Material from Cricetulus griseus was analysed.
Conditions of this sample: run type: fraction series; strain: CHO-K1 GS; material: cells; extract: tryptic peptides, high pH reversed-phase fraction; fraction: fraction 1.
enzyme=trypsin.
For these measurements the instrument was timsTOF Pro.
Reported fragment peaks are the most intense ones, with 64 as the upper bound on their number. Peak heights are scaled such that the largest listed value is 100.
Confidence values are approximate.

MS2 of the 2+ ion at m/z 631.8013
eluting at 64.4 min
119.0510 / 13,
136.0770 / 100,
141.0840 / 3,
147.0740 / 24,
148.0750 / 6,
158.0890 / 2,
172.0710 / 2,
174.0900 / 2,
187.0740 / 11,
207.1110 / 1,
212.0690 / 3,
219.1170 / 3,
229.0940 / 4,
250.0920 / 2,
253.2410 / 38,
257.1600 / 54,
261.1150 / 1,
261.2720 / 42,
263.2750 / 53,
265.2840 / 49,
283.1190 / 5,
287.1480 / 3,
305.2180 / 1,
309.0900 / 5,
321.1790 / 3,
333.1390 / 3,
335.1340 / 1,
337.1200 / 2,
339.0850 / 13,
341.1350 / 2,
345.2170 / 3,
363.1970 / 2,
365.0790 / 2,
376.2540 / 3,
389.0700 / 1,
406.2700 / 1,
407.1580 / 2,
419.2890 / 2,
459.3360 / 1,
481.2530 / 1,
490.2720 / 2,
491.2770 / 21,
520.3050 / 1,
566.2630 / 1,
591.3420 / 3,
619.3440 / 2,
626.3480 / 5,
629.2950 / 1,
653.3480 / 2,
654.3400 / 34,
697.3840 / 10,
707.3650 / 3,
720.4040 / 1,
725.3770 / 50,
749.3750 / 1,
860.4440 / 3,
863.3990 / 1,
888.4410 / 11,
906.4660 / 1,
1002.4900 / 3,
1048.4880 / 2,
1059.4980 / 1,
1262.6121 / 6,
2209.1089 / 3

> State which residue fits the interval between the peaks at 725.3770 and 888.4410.
A difference of 163.0640 is observed; it matches tyrosine (Y), residue mass 163.0633.

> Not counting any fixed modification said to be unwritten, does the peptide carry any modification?
Yes. Modification entry: a TMTpro tag on the N-terminus.

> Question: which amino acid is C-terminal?
Q, glutamine.

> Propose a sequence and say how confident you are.
[TMTpro]-ADYAYNGGQ (prob. 0.99)

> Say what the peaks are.
y1 +Q at 147.0740; y3 +GG at 261.1150; b1 +[TMTpro]-A at 376.2540; b2 +D at 491.2770; b3 +Y at 654.3400; b4 +A at 725.3770; b5 +Y at 888.4410; b6 +N at 1002.4900; b7 +G at 1059.4980; y2-17 at 187.0740; b4-18 at 707.3650; a3 at 626.3480; a4 at 697.3840; a5 at 860.4440; int. NG at 172.0710; int. NGG at 229.0940; int. YNG at 335.1340; imm(Y) at 136.0770

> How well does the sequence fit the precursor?
The expected m/z is 631.8023, making the error -1.5 ppm.